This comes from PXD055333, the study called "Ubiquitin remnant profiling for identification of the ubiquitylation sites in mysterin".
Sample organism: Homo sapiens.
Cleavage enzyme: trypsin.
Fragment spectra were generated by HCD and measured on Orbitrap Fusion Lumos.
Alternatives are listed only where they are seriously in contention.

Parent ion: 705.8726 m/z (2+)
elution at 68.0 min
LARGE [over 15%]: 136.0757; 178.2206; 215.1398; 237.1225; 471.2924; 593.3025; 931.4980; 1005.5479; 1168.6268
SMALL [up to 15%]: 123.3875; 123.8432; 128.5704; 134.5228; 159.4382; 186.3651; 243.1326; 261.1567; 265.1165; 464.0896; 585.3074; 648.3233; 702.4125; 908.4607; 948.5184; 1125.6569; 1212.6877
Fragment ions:
136.0757	Y immonium
215.1398	a(2)
243.1326	b(2)
593.3025	y(5)
931.4980	y(7)-NH3
948.5184	y(7)
1005.5479	y(8)
1168.6268	y(9)
Ranked matches:
#1 ELYGK(gg)IAEAFR | 0.90
Calculated monoisotopic mass: 1409.7303 Da; Precursor mass error: +0.2 ppm; Explained intensity: 34%; Organism: Homo sapiens; Neutral mass: 1409.731 Da; Residues whose order the peaks leave open: E1-L2, K5-I6, A7-R11